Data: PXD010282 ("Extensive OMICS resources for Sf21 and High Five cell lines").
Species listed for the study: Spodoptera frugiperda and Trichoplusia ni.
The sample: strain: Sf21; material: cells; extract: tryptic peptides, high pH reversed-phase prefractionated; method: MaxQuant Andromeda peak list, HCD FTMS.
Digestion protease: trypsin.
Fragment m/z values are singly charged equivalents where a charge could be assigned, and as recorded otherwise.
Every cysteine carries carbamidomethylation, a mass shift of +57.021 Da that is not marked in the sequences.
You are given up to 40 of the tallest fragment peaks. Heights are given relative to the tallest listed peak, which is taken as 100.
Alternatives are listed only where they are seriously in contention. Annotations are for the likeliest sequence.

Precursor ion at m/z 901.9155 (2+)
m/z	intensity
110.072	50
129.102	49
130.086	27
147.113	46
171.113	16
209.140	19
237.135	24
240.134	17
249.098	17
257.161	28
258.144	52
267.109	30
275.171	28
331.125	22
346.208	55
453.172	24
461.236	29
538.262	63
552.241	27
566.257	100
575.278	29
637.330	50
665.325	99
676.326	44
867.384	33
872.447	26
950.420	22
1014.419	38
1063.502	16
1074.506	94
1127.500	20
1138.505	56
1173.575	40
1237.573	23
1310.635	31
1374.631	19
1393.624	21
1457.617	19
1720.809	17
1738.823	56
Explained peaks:
147.11  y1+
275.17  y2+
346.21  y3+
461.24  y4+
575.28  y5+
676.33  y6+
1138.51  y10+
1237.57  y11+
1374.63  y12+
171.11  b2+
566.26  b5+
665.33  b6+
867.38  b8+
1014.42  b9+
1127.50  b10+
1457.62  b13+
129.10  y1-H2O+
130.09  y1-NH3+
257.16  y2-H2O+
258.14  y2-NH3+
872.45  y8-CH4SO+
1074.51  y10-CH4SO+
1173.58  y11-CH4SO+
1310.64  y12-CH4SO+
950.42  b9-CH4SO+
1063.50  b10-CH4SO+
1393.62  b13-CH4SO+
538.26  a5+
637.33  a6+
209.14  HV-CO internal
237.14  HV internal
249.10  EH-H2O internal
267.11  EH internal
331.13  TND internal
453.17  GEEH internal
110.07  immonium H
Call: IGEEHVSDM(ox)ITNDAQK
Posterior probability: 99%
PTMs: oxidation on M9; Elemental formula: C73H119N21O30S; Error: +0.7 ppm; Intensity explained: 92%; Source protein: WD repeat-containing protein 55 homolog (LOC118273455, A0A2H1WRE1); Location: 206-221; Measured neutral mass: 1801.816 Da